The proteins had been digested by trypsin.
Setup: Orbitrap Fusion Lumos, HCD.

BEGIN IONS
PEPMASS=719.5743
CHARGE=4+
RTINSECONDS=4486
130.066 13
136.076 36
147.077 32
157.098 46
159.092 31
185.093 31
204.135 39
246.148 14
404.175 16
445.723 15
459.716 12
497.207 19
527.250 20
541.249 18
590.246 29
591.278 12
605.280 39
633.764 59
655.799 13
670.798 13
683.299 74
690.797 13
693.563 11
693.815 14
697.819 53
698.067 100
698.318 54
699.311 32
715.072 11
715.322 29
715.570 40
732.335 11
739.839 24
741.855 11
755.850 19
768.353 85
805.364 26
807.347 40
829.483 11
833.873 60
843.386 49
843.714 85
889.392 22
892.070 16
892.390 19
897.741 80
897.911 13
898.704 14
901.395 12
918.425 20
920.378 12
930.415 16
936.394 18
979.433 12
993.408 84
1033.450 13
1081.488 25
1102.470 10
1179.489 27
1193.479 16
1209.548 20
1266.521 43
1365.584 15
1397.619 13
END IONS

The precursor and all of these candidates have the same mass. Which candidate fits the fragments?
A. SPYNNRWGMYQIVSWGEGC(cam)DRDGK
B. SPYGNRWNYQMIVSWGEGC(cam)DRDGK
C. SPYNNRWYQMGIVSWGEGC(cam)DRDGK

SPYNNRWYQMGIVSWGEGC(cam)DRDGK (C). The number of matched b and y ions is 26 for A, 21 for B and 33 for C.

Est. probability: 0.99
Ion assignments: 204.135 is y2 | 159.092 is y4^3 | 807.347 is y7 | 404.175 is y7^2 | 936.394 is y8 | 993.408 is y9 | 497.207 is y9^2 | 1179.489 is y10 | 590.246 is y10^2 | 1266.521 is y11 | 633.764 is y11^2 | 1365.584 is y12 | 683.299 is y12^2 | 739.839 is y13^2 | 768.353 is y14^2 | 833.873 is y15^2 | 897.911 is y16^2 | 979.433 is y17^2 | 715.322 is y18^3 | 805.364 is y20^3 | 843.386 is y21^3 | 897.741 is y22^3 | 697.819 is y23^4 | 185.093 is b2 | 918.425 is b7 | 459.716 is b7^2 | 1081.488 is b8 | 541.249 is b8^2 | 1209.548 is b9 | 605.280 is b9^2 | 670.798 is b10^2 | 1397.619 is b11 | 699.311 is b11^2 | 755.850 is b12^2 | 889.392 is y16-NH3^2 | 901.395 is b7-NH3 | 690.797 is b11-NH3^2 | 157.098 is a2 | 715.072 is precursor-H2O^4 | 136.076 is Y immonium | 698.067 is y23^4 isotope | 698.318 is y23^4 2nd isotope | 843.714 is y21^3 isotope